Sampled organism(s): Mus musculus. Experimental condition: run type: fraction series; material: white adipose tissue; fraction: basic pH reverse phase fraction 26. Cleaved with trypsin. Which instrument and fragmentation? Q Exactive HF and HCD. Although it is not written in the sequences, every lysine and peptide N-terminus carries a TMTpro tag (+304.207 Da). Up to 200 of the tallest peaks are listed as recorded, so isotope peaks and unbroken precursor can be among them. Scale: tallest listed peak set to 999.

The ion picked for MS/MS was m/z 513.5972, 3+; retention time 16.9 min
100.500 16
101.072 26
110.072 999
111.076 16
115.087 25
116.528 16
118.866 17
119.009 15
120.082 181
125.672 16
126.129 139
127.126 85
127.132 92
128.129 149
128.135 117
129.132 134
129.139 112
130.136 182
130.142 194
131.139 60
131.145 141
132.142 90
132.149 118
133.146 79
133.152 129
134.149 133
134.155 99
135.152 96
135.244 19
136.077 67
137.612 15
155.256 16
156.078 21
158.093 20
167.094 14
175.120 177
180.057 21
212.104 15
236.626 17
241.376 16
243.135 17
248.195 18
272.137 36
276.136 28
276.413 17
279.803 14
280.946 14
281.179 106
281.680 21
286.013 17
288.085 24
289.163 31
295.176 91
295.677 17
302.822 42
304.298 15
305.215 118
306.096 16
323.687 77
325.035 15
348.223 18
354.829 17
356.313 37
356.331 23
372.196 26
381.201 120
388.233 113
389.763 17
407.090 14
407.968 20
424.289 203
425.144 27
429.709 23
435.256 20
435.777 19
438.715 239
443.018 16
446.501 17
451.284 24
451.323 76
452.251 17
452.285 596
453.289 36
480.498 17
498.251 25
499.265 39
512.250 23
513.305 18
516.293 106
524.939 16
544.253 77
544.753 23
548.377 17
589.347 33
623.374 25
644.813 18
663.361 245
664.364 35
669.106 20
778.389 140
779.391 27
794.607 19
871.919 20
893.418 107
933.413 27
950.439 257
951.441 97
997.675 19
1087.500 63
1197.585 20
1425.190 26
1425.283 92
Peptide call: FHGDDFQVNR
Conf.: 0.99
Mods: only the fixed ones | Calculated monoisotopic mass: 1537.7598 Da | Precursor mass error: +6.5 ppm | Explained intensity: 83% | Cleavages seen: 9 of 9 | Observed mass: 1537.770 Da
Assignments: y1 175.120 | y2 289.163 | y3 388.233 | y4 516.293 | y5 663.361 | y6 778.389 | y7 893.418 | y8 950.439 | y9 1087.500 | y9(2+) 544.253 | b1 452.285 | b2 589.347 | b2(2+) 295.176 | b3(2+) 323.687 | b4(2+) 381.201 | b5(2+) 438.715 | y1-17 158.093 | y2-17 272.137 | y4-17 499.265 | y8-17 933.413 | b4-18(2+) 372.196 | b5-18(2+) 429.709 | a1 424.289 | FQ internal 276.136 | GDD internal 288.085 | HGDD internal 425.144 | imm(Q) 101.072 | imm(H) 110.072 | imm(F) 120.082 | whole tag 305.215 | tag reporter 126.129 | tag reporter 127.126 | tag reporter 127.132 | tag reporter 128.129 | tag reporter 128.135 | tag reporter 129.132 | tag reporter 129.139 | tag reporter 130.136 | tag reporter 130.142 | tag reporter 131.139 | tag reporter 131.145 | tag reporter 132.142 | tag reporter 132.149 | tag reporter 133.146 | tag reporter 133.152 | tag reporter 134.149 | tag reporter 134.155 | tag reporter 135.152 | imm(H) 13C 111.076 | b2(2+) 13C 295.677 | b1 13C 453.289 | y9(2+) 13C 544.753 | y5 13C 664.364 | y6 13C 779.391 | y8 13C 951.441